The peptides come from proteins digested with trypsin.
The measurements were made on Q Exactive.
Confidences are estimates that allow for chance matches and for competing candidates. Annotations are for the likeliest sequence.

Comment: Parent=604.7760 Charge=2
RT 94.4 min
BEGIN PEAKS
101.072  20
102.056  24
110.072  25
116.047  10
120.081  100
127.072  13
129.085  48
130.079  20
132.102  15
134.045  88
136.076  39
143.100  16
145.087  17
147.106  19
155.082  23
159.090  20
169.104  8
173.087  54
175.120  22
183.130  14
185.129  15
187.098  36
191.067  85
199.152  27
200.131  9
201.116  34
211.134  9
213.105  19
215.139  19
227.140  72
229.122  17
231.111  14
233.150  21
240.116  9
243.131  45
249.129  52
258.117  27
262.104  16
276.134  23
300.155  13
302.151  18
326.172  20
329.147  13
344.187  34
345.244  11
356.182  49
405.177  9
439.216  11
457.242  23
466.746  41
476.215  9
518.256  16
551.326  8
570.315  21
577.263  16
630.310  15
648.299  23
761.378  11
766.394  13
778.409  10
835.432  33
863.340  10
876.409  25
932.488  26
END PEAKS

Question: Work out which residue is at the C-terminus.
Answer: Aspartate, D.

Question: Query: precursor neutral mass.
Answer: 1207.537 Da, calculated as (m/z − 1.00728) × 2.

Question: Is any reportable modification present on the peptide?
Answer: Modifications to report: none.

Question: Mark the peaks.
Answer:
y1 +D	134.045
y2 +G	191.067
y3 +A	262.104
b5	577.263
b6 +A	648.299
b7 +L	761.378
b8 +D	876.409
b2-H2O	155.082
b3-H2O	302.151
internal-ALD	300.155
internal-QEA	329.147
internal-FQE	405.177
internal-AFQE	476.215
Imm-Q	101.072
Imm-E	102.056
Imm-F	120.081

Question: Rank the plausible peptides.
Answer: TAFQEALDAAGD [secure]

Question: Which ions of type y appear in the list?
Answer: y1, y2 and y3.

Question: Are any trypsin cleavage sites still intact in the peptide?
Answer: No site was missed.